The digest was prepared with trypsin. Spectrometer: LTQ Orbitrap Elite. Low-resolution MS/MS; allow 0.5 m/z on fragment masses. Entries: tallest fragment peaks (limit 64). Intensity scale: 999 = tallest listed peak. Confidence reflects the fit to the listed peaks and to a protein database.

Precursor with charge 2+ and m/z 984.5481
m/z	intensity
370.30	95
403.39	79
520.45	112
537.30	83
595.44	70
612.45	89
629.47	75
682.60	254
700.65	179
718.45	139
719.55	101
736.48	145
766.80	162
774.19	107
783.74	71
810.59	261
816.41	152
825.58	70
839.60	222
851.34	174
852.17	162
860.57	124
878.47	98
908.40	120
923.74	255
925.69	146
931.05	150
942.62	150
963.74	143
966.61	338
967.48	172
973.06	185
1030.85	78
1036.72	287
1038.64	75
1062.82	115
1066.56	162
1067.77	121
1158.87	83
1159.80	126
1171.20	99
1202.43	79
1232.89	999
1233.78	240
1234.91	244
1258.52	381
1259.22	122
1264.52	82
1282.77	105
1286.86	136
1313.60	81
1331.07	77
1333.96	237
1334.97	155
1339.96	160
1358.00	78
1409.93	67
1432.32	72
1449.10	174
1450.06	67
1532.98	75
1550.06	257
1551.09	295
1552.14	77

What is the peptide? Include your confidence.
FTAVTDTPVLLQAQLNTK[Label:13C(6)15N(2)] [0.99]

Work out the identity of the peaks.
{"370.30": "y3+", "520.45": "b5+", "682.60": "y6+", "718.45": "b7-H2O+", "736.48": "b7+", "810.59": "y7+", "860.57": "y16++", "923.74": "y8+", "1036.72": "y9+", "1158.87": "b11+", "1232.89": "y11+", "1233.78": "y11+ M+1", "1286.86": "b12+", "1333.96": "y12+", "1334.97": "y12+ M+1", "1339.96": "b13-H2O+", "1358.00": "b13+", "1449.10": "y13+", "1450.06": "y13+ M+1", "1532.98": "y14-NH3+", "1550.06": "y14+", "1551.09": "y14+ M+1"}

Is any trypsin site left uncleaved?
Count: 0.

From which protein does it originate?
Nebulin (Neb, A0A571BF58), residues 744 to 761.

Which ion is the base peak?
mz=1232.89; ion=y11+; description=the last 11 residues (PVLLQAQLNTK), charge 1+

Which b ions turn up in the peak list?
b5, b7, b11, b12 and b13.